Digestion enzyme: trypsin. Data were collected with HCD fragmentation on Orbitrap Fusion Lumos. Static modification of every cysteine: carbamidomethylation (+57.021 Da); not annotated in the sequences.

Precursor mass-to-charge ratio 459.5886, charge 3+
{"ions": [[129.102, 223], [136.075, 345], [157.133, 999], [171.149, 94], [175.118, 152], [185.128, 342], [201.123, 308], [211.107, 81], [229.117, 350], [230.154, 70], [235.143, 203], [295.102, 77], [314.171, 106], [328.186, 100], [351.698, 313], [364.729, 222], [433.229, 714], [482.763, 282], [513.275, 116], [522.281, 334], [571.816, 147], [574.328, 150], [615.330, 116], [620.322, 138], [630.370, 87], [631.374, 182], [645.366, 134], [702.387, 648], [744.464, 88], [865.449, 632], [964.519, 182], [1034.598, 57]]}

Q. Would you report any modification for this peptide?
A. No, none to report.

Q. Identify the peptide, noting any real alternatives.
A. AIEVVYGADVKGR
Posterior probability: 99%
Lower-ranked matches: none

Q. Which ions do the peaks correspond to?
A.
| m/z | ion |
|---|---|
| 136.075 | Imm-Y |
| 157.133 | a2 |
| 175.118 | y1 |
| 185.128 | b2 |
| 201.123 | int(EV-28) |
| 211.107 | int(EV-18) |
| 229.117 | int(EV) |
| 230.154 | y4^2 |
| 314.171 | b3 |
| 328.186 | int(EVV) |
| 351.698 | y7^2 |
| 433.229 | y8^2 |
| 482.763 | y9^2 |
| 574.328 | y5 |
| 645.366 | y6 |
| 702.387 | y7 |
| 865.449 | y8 |
| 964.519 | y9 |

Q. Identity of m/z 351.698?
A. The signal at m/z 351.698 corresponds to y7^2, namely the last 7 residues (GADVKGR), charge 2+.

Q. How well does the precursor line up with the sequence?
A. Against the calculated m/z of 459.5893, the error is -1.4 ppm.

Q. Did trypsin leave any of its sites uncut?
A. 1, on the C-terminal side of K11.

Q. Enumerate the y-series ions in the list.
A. y1, y4, y5, y6, y7, y8 and y9.